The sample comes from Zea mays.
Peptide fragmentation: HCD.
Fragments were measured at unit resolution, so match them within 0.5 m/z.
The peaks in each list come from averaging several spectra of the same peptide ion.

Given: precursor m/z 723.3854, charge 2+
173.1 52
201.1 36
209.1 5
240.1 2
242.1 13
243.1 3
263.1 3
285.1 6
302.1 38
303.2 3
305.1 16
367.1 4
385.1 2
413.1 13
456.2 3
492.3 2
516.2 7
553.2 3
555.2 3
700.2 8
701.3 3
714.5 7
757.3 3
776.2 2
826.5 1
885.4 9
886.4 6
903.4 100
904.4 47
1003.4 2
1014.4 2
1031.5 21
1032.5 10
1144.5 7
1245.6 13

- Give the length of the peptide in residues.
  Residue count: 13.

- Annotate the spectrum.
  y3 +TGK at 305.1; y8 at 903.4; y9 +K at 1031.5; y9++ at 516.2; y10 +L at 1144.5; y11 +T at 1245.6; b2 +TV at 201.1; b3 +T at 302.1; b8 at 826.5; y8-H2O at 885.4; y9-NH3 at 1014.4; b3-NH3 at 285.1; a2 at 173.1; prec-H2O++ at 714.5; y8 isotope at 904.4; y9 isotope at 1032.5

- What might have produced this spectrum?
  TVTLKPGEEWTGK (0.99)

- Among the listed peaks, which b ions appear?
  b2, b3 and b8.